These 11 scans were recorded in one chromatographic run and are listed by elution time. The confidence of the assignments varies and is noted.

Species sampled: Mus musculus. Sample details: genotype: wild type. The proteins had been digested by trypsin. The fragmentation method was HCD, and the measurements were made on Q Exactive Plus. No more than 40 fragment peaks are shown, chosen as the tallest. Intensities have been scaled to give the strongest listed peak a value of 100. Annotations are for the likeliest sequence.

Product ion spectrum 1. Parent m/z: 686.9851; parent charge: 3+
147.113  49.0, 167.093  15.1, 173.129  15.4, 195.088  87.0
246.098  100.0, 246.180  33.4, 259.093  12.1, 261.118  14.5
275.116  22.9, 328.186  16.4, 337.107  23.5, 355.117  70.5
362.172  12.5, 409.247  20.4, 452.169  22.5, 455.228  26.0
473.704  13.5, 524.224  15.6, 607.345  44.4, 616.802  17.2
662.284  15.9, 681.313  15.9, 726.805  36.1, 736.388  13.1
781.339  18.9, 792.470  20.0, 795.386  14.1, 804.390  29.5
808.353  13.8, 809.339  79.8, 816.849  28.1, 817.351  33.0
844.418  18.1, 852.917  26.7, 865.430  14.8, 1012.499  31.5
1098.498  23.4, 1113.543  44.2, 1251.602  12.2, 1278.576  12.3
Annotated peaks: 147.11 (y1), 167.09 (a2), 195.09 (b2), 246.18 (y2), 259.09 (int EE), 275.12 (b5^2), 337.11 (b3-18), 355.12 (b3), 362.17 (int PTY), 409.25 (y3), 452.17 (b4), 455.23 (int PPPY), 473.70 (b8^2), 524.22 (b9^2), 607.35 (y5), 616.80 (y10-18^2), 662.28 (b11^2), 681.31 (precursor-17^3), 726.81 (b12^2), 736.39 (y6), 795.39 (y13-18^2), 804.39 (y13^2), 809.34 (b7), 816.85 (b14-18^2), 817.35 (b14-18^2 iso1), 852.92 (y14^2), 865.43 (y7), 1012.50 (y8), 1113.54 (y9)
Match: HGC(+57.02)PPPYHTFEEPTYVK (confidence 99%)
Mods: carbamidomethylation on C3 | Elemental formula: C95H131N23O27S | Mass error: +1.4 ppm | Bond coverage: 13 of 16

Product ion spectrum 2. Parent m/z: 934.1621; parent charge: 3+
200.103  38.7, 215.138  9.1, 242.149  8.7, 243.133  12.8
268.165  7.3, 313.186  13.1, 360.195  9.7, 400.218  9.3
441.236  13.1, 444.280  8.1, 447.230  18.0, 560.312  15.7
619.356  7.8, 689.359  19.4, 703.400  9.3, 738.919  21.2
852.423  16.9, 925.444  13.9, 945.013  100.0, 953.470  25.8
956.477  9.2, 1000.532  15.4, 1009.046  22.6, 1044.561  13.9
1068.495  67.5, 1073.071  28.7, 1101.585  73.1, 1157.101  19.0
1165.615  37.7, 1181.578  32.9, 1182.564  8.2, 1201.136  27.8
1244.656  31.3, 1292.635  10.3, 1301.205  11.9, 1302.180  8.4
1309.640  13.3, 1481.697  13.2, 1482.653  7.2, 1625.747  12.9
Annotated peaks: 200.10 (b2), 215.14 (int LT), 242.15 (int QL), 313.19 (b3), 400.22 (b4), 619.36 (y11^2), 703.40 (y13^2), 738.92 (y14^2), 945.01 (y18^2), 1000.53 (y19-17^2), 1009.05 (y19^2), 1044.56 (y20^2), 1073.07 (y21^2), 1101.59 (y22^2), 1157.10 (y23-17^2), 1165.62 (y23^2), 1201.14 (y24^2), 1244.66 (y25^2), 1301.21 (y26^2)
Match: AQLSAQGGAQPSVEAPAPPRPTATQLTR (confidence 90%)
Mods: none | Elemental formula: C119H198N38O40 | Mass error: +0.6 ppm | Bond coverage: 12 of 27 | Source protein: Mitochondrial glutamate carrier 1 (Slc25a22, Q9D6M3) | Species: Mus musculus

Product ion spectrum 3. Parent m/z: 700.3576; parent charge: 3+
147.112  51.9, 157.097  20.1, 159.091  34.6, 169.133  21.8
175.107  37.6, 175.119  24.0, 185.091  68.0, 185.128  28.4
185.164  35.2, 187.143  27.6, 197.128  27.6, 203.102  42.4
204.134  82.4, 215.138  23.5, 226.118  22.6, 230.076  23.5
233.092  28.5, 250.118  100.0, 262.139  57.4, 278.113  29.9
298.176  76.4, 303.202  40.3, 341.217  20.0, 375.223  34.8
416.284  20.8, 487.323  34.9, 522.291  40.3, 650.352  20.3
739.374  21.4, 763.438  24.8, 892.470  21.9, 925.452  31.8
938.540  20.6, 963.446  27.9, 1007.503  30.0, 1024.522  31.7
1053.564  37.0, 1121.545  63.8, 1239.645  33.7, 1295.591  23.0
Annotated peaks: 147.11 (y1), 157.10 (int VG), 159.09 (immonium W), 175.11 (a2), 185.09 (b2-18), 185.13 (int IA), 187.14 (int TL-28), 197.13 (int TL-18), 203.10 (b2), 204.13 (y2), 215.14 (int TL), 230.08 (int DN), 298.18 (b3-18), 303.20 (y3), 341.22 (int ALVG), 416.28 (y4), 487.32 (y5), 938.54 (y9), 1053.56 (y10), 1239.65 (y11)
Match: TTLVDNNTWN(+0.98)NSHIALVGK picked at isotope +1 (confidence 85%)
Mods: deamidation on N10 | Elemental formula: C91H144N26O31 | Bond coverage: 9 of 18 | Source protein: Dolichyl-diphosphooligosaccharide--protein glycosyltransferase subunit STT3B (Stt3b, Q3TDQ1) | Species: Mus musculus

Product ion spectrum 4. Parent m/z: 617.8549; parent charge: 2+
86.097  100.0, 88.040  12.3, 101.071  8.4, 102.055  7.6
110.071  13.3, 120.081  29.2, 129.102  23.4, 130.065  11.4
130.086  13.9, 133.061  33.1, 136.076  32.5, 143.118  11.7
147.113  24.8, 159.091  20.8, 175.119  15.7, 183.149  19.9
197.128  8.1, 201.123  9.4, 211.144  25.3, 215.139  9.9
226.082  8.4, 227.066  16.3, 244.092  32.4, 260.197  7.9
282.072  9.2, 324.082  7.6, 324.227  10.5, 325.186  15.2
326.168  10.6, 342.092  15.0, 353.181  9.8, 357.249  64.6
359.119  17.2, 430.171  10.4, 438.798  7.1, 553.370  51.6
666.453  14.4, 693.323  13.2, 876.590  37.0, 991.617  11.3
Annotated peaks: 86.10 (immonium L/I), 88.04 (a1), 101.07 (immonium Q), 129.10 (y1-18), 130.09 (y1-17), 147.11 (y1), 183.15 (int PI-28), 197.13 (int PV), 211.14 (int PI), 226.08 (b2-18), 227.07 (b2-17), 244.09 (b2), 260.20 (y2), 324.23 (int PII), 326.17 (int DPI), 342.09 (b3-17), 357.25 (y3), 359.12 (b3), 438.80 (y8^2), 553.37 (y5), 666.45 (y6), 876.59 (y8), 991.62 (y9)
Match: N(+0.98)QDPIIPVPLK (confidence 65%) / NQ(+0.98)DPIIPVPLK (confidence 30%)
These differ only in where the modification sits.
Source protein: Microtubule-associated protein 6 (Map6, Q7TSJ2) | Species: Mus musculus

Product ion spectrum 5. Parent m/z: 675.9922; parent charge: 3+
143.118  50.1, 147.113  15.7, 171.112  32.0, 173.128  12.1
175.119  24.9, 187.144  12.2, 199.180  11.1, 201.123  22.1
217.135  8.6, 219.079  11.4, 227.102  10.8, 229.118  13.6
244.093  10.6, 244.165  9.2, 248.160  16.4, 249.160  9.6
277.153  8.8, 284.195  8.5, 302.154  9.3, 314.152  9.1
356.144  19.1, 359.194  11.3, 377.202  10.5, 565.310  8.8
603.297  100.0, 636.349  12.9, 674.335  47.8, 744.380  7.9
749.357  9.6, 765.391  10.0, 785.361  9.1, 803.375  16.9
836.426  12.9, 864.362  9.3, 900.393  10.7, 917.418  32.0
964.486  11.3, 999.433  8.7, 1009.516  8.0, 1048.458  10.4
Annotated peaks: 143.12 (a2), 147.11 (y1), 171.11 (b2), 173.13 (int IS-28), 201.12 (int IS), 227.10 (int PE), 244.09 (int NE), 248.16 (y2), 284.20 (b3), 302.15 (y5^2), 356.14 (int PEE), 359.19 (y3-18), 377.20 (y3), 603.30 (y5), 674.34 (y6), 785.36 (y7-18), 803.38 (y7), 900.39 (y8-17), 917.42 (y8), 1048.46 (y9)
Match: AVISM(+15.99)LNETMNEAPEETK picked at isotope +3 (confidence 85%)
Mods: oxidation on M5 | Elemental formula: C83H139N21O33S2 | Bond coverage: 10 of 17 | Source protein: Excitatory amino acid transporter 2 (Slc1a2, P43006) | Species: Mus musculus

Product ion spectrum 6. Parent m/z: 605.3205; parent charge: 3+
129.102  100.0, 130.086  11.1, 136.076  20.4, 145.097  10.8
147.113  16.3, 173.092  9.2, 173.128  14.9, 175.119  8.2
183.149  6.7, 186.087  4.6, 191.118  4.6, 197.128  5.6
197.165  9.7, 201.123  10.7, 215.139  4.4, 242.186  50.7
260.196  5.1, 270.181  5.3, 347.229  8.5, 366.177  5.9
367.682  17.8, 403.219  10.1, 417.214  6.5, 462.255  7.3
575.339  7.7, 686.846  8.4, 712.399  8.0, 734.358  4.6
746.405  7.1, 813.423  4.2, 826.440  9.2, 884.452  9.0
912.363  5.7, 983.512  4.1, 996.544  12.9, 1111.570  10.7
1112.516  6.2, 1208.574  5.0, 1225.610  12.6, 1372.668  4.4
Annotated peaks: 129.10 (a1), 130.09 (y1-17), 145.10 (int TA-28), 147.11 (y1), 173.09 (int TA), 173.13 (int SL-28), 197.13 (int IT-18), 201.12 (int SL), 215.14 (int IT), 242.19 (a2), 260.20 (y2), 270.18 (b2), 347.23 (y3), 366.18 (int HLD), 462.26 (y4), 575.34 (y5), 686.85 (y12^2), 712.40 (y6), 734.36 (b13^2), 826.44 (y7), 996.54 (y9), 1111.57 (y10), 1225.61 (y11)
Match: (+57.02)-VITAFNDGLNHLDSLK (confidence 70%)

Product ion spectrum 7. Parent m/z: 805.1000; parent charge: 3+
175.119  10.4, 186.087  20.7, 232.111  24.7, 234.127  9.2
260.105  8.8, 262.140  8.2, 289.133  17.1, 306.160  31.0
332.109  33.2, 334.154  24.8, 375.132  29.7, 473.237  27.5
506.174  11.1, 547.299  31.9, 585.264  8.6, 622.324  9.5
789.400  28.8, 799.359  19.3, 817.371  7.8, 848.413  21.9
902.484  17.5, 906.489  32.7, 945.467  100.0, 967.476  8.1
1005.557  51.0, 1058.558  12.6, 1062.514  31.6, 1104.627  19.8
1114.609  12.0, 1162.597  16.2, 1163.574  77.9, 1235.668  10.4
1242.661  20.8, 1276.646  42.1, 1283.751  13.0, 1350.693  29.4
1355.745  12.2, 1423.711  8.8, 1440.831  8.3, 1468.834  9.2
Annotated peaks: 186.09 (b2), 262.14 (y2), 473.24 (y8^2), 585.26 (int PPENF), 622.32 (y5), 848.41 (y7), 945.47 (y8), 1058.56 (y9), 1114.61 (y20^2), 1242.66 (b12), 1355.75 (b13), 1440.83 (a14), 1468.83 (b14)
Match: NASTFINRPALGILPPENFVDK (confidence 90%)
Mods: none | Elemental formula: C110H173N29O32 | Mass error: -0.8 ppm | Bond coverage: 7 of 21 | Source protein: 4-aminobutyrate aminotransferase, mitochondrial (Abat, P61922) | Species: Mus musculus

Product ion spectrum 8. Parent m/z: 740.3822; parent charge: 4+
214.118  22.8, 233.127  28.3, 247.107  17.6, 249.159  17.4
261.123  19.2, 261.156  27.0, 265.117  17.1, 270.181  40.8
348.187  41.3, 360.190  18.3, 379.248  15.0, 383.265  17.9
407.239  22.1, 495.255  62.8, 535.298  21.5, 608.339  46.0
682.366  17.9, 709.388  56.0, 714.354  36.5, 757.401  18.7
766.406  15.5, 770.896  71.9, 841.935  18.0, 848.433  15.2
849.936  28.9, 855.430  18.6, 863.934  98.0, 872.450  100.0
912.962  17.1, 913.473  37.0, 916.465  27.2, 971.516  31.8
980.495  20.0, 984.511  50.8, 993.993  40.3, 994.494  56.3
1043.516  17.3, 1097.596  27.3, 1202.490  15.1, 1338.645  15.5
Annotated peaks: 233.13 (int PY-28), 247.11 (int YT-18), 261.12 (int PY), 261.16 (y2), 265.12 (int YT), 270.18 (b3), 348.19 (y3), 360.19 (int PYV), 407.24 (b4), 495.26 (y4), 535.30 (b5), 608.34 (y5), 682.37 (b6), 709.39 (y6), 714.35 (b13^2), 770.90 (b14^2), 855.43 (y7-17), 863.93 (b15^2), 872.45 (y7), 971.52 (y8), 993.99 (b17^2), 994.49 (b17^2 iso1)
Match: GVLHQFSGTETNRIWPYVYTLFSNK picked at isotope +1 (confidence 99%)
Mods: none | Elemental formula: C138H201N35O38 | Bond coverage: 14 of 24 | Source protein: Adenylate kinase 4, mitochondrial (Ak4, Q9WUR9) | Species: Mus musculus

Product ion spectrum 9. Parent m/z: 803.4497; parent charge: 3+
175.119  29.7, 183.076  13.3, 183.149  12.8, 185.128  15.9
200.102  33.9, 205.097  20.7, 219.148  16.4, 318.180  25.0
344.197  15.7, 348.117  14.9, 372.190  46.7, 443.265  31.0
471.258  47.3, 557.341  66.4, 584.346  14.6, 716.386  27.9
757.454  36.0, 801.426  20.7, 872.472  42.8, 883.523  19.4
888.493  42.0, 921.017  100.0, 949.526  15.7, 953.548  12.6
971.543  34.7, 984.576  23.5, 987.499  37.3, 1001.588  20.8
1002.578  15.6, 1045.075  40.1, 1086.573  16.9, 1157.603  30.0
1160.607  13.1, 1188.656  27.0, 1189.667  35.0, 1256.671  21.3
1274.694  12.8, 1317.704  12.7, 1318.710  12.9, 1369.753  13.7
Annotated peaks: 175.12 (y1), 205.10 (b2), 318.18 (b3), 443.27 (y4-17), 557.34 (y5), 757.45 (y7), 888.49 (y8), 921.02 (y17^2), 971.54 (y18^2), 1001.59 (y9), 1045.08 (y19^2)
Match: FGLFTPGSRIESILMSLPLTAR picked at isotope +2 (confidence 90%)
Mods: none | Elemental formula: C110H180N28O30S | Bond coverage: 9 of 21 | Source protein: Oxygen-dependent coproporphyrinogen-III oxidase, mitochondrial (Cpox, P36552) | Species: Mus musculus

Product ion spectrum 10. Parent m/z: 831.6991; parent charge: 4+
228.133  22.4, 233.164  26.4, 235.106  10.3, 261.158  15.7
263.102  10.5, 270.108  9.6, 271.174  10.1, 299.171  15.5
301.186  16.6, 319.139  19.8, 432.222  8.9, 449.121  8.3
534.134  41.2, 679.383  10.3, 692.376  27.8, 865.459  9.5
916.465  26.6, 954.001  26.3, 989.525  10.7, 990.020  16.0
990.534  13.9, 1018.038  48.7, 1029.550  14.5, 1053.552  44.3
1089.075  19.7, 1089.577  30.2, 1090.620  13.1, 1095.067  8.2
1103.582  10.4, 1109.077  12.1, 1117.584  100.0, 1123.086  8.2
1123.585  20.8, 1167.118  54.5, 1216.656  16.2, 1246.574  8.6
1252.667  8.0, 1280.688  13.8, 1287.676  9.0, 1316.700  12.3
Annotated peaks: 228.13 (int LN), 233.16 (a2), 261.16 (b2), 299.17 (int AGAV), 319.14 (int NGF), 432.22 (b4), 692.38 (b6), 954.00 (y17^2), 989.53 (y18^2), 990.02 (y18^2 iso1), 990.53 (b10), 1018.04 (y19^2), 1029.55 (y9), 1053.55 (y20^2), 1089.08 (y21^2), 1089.58 (y21^2 iso1), 1109.08 (y22-17^2), 1117.58 (y22^2), 1167.12 (y23^2), 1216.66 (y24^2), 1280.69 (y26^2)
Match: FLNGFLAGAVVGAAGAGLTALQFFRRPDAESAK picked at isotope +1 (confidence 90%)
Mods: none | Elemental formula: C152H236N42O42 | Bond coverage: 13 of 32 | Source protein: Nuclease EXOG, mitochondrial (Exog, Q8C163) | Species: Mus musculus

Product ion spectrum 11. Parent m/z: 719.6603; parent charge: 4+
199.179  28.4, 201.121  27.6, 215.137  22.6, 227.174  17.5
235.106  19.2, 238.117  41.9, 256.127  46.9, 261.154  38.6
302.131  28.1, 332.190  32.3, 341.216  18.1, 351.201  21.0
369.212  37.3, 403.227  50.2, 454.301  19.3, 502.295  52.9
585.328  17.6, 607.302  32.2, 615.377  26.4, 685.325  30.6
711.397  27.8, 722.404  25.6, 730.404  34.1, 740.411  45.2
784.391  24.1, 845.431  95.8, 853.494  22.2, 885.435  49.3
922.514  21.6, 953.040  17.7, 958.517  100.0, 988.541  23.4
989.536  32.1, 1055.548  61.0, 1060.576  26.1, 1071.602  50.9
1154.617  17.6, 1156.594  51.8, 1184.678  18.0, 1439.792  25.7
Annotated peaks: 199.18 (int LL-28), 201.12 (int TV), 215.14 (int LT), 227.17 (int LL), 238.12 (int PGT-18), 256.13 (int PGT), 261.15 (y3), 302.13 (int SVD), 332.19 (y4), 369.21 (int LPGT), 403.23 (y5), 502.30 (y6), 615.38 (y7), 711.40 (y15-18^2), 722.40 (b7-18), 730.40 (y8), 740.41 (b7), 845.43 (y9), 853.49 (b8), 922.51 (b9-18), 958.52 (y10), 1071.60 (y11), 1154.62 (b11), 1184.68 (y12), 1439.79 (y15)
Match: LPDLTTVISVDAPLPGTLLLDDIVAAGGK picked at isotope +1 (confidence 99%)
Mods: none | Elemental formula: C130H220N30O42 | Bond coverage: 14 of 28 | Source protein: Medium-chain acyl-CoA ligase ACSF2, mitochondrial (Acsf2, Q8VCW8) | Species: Mus musculus